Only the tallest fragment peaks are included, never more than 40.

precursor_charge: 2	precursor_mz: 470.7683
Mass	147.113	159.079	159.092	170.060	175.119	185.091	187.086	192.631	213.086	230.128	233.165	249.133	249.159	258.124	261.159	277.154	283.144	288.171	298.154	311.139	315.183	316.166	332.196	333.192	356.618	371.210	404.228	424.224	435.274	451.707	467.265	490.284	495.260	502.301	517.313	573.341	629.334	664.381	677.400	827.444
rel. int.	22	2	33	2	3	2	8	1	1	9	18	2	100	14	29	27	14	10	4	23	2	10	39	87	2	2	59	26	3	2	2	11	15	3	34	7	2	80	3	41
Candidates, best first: {"IYFLAWK": "very strong"}
Modifications: none; Elemental formula: C50H69N9O9; Theoretical neutral mass: 939.5218 Da; Mass error: +0.2 ppm; Intensity explained: 91%; Bonds covered: 6 of 6; Protein's organism: Bdellovibrio bacteriovorus; Order not shown by the fragments: none
Peak annotations: 147.11 = y1, 333.19 = y2, 404.23 = y3, 517.31 = y4, 664.38 = y5, 827.44 = y6, 277.15 = b2, 424.22 = b3, 315.18 = y2-H2O, 316.17 = y2-NH3, 249.16 = a2, 230.13 = internal AW-CO, 233.17 = internal FL-CO, 258.12 = internal AW, 261.16 = internal FL, 283.14 = internal YF-CO, 311.14 = internal YF, 332.20 = internal FLA, 371.21 = internal LAW, 495.26 = internal YFLA, 159.09 = W immonium

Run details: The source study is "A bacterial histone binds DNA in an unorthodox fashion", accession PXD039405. Sample details: organism: Bdellovibrio bacteriovorus; material: cells; extract: whole cell extract; method: Q Exactive, HCD, 120 min gradient. Proteins were cut into peptides with trypsin. Fragmentation used: HCD.